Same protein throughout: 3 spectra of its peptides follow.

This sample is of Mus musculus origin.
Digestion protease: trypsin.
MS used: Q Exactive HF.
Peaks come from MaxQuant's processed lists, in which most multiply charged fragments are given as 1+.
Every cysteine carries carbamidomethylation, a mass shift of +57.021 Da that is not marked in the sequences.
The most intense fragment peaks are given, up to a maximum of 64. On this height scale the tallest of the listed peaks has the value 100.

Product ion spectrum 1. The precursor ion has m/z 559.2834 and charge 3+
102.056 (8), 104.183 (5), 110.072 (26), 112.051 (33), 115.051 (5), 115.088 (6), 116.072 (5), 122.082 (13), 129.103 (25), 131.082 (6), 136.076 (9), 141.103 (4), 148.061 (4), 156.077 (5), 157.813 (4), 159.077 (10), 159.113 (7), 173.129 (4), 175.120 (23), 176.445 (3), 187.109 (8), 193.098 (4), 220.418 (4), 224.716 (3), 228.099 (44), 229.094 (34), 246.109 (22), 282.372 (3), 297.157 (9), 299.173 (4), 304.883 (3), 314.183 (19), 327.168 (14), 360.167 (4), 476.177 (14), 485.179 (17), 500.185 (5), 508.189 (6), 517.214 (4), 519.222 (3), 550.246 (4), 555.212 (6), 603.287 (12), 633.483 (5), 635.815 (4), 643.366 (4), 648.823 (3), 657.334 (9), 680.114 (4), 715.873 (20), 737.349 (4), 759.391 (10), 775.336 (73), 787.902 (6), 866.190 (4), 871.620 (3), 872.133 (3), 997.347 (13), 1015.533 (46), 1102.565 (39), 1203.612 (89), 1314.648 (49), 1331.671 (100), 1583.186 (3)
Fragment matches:
| m/z | ion |
|---|---|
| 175.120 | y1 +R |
| 643.366 | y6 |
| 1015.533 | y10 |
| 1102.565 | y11 +S |
| 1203.612 | y12 +T |
| 1331.671 | y13 +Q |
| 715.873 | y14 2+ +V |
| 759.391 | y15 2+ +S |
| 787.902 | y16 2+ +G |
| 159.077 | b2 +TG |
| 246.109 | b3 +S |
| 1314.648 | y13-NH3 |
| 657.334 | y13-H2O 2+ |
| 228.099 | b3-H2O |
| 327.168 | b4-H2O |
| 131.082 | a2 |
| 159.113 | internal SV-CO |
| 187.109 | internal SV |
Peptide: TGSVQTSPSSTPGTGRR - 99%

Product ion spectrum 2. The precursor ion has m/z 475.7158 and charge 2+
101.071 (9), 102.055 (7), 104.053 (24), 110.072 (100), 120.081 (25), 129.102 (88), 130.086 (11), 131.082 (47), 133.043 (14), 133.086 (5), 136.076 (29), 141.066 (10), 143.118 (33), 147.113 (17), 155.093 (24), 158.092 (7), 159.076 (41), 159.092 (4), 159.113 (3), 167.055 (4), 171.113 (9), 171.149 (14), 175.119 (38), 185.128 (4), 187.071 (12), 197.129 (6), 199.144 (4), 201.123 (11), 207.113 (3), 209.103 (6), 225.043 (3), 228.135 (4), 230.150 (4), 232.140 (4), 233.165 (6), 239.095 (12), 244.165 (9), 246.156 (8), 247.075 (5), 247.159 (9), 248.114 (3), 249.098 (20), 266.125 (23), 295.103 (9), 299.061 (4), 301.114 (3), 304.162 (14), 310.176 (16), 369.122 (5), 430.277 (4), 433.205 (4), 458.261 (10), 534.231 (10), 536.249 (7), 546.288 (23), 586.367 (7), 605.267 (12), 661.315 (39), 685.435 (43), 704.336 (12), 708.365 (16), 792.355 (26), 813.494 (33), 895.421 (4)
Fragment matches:
| m/z | ion |
|---|---|
| 175.119 | y1 +R |
| 304.162 | y2 +E |
| 433.205 | y3 +E |
| 546.288 | y4 +I |
| 661.315 | y5 +D |
| 792.355 | y6 +M |
| 159.076 | b2 +SA |
| 158.092 | y1-NH3 |
| 141.066 | b2-H2O |
| 131.082 | a2 |
| 102.055 | imm(E) |
| 104.053 | imm(M) |
Peptide: SAMDIEER - 99%

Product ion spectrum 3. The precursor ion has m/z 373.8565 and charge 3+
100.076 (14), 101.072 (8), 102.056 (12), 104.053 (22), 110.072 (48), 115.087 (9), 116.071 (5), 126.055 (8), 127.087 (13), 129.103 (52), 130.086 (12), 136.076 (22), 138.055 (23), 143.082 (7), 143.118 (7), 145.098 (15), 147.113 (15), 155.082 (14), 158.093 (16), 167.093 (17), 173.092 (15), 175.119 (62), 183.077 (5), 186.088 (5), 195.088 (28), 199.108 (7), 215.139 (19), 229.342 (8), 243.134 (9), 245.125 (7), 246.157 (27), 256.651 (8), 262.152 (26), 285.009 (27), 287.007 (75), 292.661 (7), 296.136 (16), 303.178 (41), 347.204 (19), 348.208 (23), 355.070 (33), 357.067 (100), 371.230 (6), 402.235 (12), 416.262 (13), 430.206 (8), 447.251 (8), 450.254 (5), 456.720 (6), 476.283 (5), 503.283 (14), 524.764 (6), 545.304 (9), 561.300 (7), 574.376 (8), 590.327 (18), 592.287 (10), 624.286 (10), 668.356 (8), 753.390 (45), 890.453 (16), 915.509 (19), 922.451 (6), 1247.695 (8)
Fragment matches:
| m/z | ion |
|---|---|
| 175.119 | y1 +R |
| 262.152 | y2 +S |
| 476.283 | y4 +TI |
| 590.327 | y5 +N |
| 753.390 | y6 +Y |
| 890.453 | y7 +H |
| 524.764 | y9 2+ +TG |
| 173.092 | b2 +AT |
| 158.093 | y1-NH3 |
| 245.125 | y2-NH3 |
| 155.082 | b2-H2O |
| 145.098 | a2 |
| 296.136 | internal TGH |
| 110.072 | imm(H) |
| 136.076 | imm(Y) |
Peptide: ATGHYNTISR - 99%

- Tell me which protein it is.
  Regulating synaptic membrane exocytosis protein 2 (Rims2, Q9EQZ7).